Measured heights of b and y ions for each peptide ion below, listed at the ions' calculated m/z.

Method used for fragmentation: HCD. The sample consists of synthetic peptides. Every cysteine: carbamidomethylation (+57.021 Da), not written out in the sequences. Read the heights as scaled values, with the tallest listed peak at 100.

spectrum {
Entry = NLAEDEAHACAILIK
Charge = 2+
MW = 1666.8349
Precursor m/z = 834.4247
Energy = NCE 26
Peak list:
720.86 = 100 (y13++)
228.13 = 59 (b2)
1408.65 = 54 (b13)
1295.57 = 47 (b12)
925.53 = 46 (y8)
648.29 = 42 (b12++)
260.20 = 40 (y2)
299.17 = 39 (b3)
996.57 = 39 (y9)
1369.68 = 39 (y12)
1440.72 = 39 (y13)
1240.64 = 37 (y11)
777.40 = 32 (y14++)
788.47 = 32 (y7)
147.11 = 31 (y1)
704.83 = 31 (b13++)
373.28 = 30 (y3)
1182.48 = 30 (b11)
591.75 = 27 (b11++)
685.34 = 26 (y12++)
1521.74 = 22 (b14)
717.43 = 19 (y6)
1125.61 = 17 (y10)
880.38 = 16 (b8)
620.82 = 15 (y11++)
543.24 = 13 (b5)
428.21 = 12 (b4)
743.32 = 11 (b7)
951.42 = 11 (b9)
563.31 = 8 (y10++)
672.28 = 8 (b6)
1111.45 = 7 (b10)
486.36 = 6 (y4)
}

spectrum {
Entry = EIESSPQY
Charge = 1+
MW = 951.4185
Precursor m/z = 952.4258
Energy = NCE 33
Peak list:
407.19 = 100 (y3)
310.14 = 12 (y2)
243.13 = 9 (b2)
494.22 = 8 (y4)
372.18 = 5 (b3)
459.21 = 1 (b4)
546.24 = 1 (b5)
}

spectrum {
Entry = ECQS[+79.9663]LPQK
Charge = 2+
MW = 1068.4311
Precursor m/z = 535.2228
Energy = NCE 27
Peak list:
372.22 = 100 (y3)
147.11 = 29 (y1)
652.31 = 20 (y5)
485.31 = 10 (y4)
780.37 = 9 (y6)
275.17 = 7 (y2)
290.08 = 7 (b2)
470.70 = 7 (y7++)
}

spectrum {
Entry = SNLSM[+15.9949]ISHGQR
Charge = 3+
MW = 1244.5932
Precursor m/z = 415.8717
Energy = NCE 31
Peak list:
584.29 = 100 (y5)
466.22 = 82 (y8++)
202.08 = 77 (b2)
697.37 = 54 (y6)
360.20 = 44 (y3)
497.26 = 44 (y4)
422.71 = 43 (y7++)
522.77 = 29 (y9++)
292.65 = 20 (y5++)
175.12 = 16 (y1)
249.13 = 16 (y4++)
349.19 = 14 (y6++)
931.44 = 7 (y8)
844.41 = 6 (y7)
303.18 = 3 (y2)
579.79 = 3 (y10++)
315.17 = 2 (b3)
}

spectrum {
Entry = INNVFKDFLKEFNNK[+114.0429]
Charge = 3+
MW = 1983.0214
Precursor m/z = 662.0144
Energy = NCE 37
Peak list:
228.13 = 100 (b2)
261.16 = 79 (y1)
342.18 = 78 (b3)
375.20 = 28 (y2)
893.45 = 20 (y6)
978.50 = 20 (b8)
441.25 = 19 (b4)
831.44 = 18 (b7)
1091.59 = 17 (b9)
1268.63 = 14 (y9)
588.31 = 11 (b5)
1153.60 = 11 (y8)
862.44 = 10 (b14++)
489.24 = 9 (y3)
805.42 = 9 (b13++)
1006.53 = 9 (y7)
878.95 = 8 (y13++)
636.31 = 6 (y4)
772.40 = 5 (y11++)
}

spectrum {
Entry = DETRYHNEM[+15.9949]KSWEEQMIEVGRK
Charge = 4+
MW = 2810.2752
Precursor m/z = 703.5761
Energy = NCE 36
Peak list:
588.35 = 100 (y5)
701.43 = 67 (y6)
459.30 = 47 (y4)
147.11 = 37 (y1)
832.47 = 32 (y7)
360.24 = 21 (y3)
245.08 = 18 (b2)
458.70 = 17 (b7++)
523.22 = 17 (b8++)
802.35 = 15 (b6)
926.38 = 14 (b14++)
502.23 = 11 (b4)
665.29 = 11 (b5)
990.41 = 11 (b15++)
401.68 = 9 (b6++)
1045.43 = 9 (b8)
351.22 = 8 (y6++)
916.39 = 7 (b7)
617.92 = 6 (b14+++)
660.61 = 6 (b15+++)
861.86 = 6 (b13++)
1089.57 = 5 (y9)
230.16 = 4 (y4++)
416.74 = 4 (y7++)
596.74 = 4 (b9++)
}

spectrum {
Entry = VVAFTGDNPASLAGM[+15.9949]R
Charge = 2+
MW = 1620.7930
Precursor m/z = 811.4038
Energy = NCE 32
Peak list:
818.42 = 100 (y8)
199.14 = 97 (b2)
270.18 = 86 (b3)
1205.56 = 68 (y12)
1104.51 = 63 (y11)
450.21 = 41 (y4)
932.46 = 35 (y9)
650.33 = 31 (y6)
379.18 = 30 (y3)
1423.66 = 26 (y14)
563.30 = 19 (y5)
1352.63 = 18 (y13)
1047.49 = 16 (y10)
721.37 = 13 (y7)
409.71 = 11 (y8++)
175.12 = 9 (y1)
603.28 = 9 (y12++)
417.25 = 8 (b4)
676.82 = 8 (y13++)
518.30 = 4 (b5)
712.34 = 4 (y14++)
804.39 = 4 (b8)
322.15 = 2 (y2)
466.73 = 2 (y9++)
575.32 = 2 (b6)
690.35 = 2 (b7)
}